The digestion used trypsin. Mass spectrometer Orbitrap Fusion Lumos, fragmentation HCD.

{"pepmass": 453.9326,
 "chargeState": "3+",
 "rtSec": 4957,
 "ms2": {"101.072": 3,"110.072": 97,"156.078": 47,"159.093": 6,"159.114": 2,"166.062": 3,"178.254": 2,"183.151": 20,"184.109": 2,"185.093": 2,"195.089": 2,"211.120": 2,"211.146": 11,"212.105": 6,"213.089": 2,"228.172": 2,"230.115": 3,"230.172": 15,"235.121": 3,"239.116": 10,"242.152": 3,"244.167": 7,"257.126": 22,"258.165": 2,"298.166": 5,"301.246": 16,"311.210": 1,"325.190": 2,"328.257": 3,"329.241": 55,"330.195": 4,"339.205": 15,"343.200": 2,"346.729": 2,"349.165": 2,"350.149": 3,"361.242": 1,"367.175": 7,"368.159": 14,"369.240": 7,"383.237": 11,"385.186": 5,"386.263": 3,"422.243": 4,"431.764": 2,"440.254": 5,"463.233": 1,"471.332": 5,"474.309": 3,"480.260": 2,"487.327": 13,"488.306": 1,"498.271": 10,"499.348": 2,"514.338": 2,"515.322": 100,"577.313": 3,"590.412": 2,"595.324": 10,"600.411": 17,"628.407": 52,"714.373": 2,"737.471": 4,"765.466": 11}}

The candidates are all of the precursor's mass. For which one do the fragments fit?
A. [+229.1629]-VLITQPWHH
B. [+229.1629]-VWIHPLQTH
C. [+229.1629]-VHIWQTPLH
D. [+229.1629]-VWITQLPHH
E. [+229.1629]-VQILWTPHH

Choice B ([+229.1629]-VWIHPLQTH). The b and y ion matches total 2 for A, 13 for B, 6 for C, 4 for D and 2 for E.

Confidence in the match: almost certain
Marked peaks: y1 +H 156.078 | y2 +T 257.126 | y3 +Q 385.186 | y4 +L 498.271 | y5 +P 595.324 | y5(2+) 298.166 | b1 +[+229.1629]-V 329.241 | b2 +W 515.322 | b3 +I 628.407 | b4 +H 765.466 | b4(2+) 383.237 | b5(2+) +P 431.764 | b6(2+) +L 488.306 | y2-H2O 239.116 | y3-H2O 367.175 | y3-NH3 368.159 | y4-H2O 480.260 | y5-H2O 577.313 | y6-H2O 714.373 | a1 301.246 | a2 487.327 | a3 600.411 | a4 737.471 | internal PL-CO 183.151 | internal PL 211.146 | internal QT-H2O 212.105 | internal QT 230.115 | internal HP 235.121 | internal LQ 242.152 | internal LQT-H2O 325.190 | internal PLQ 339.205 | internal LQT 343.200 | internal PLQT 440.254 | immonium Q 101.072 | immonium H 110.072 | immonium W 159.093 | cleaved tag 230.172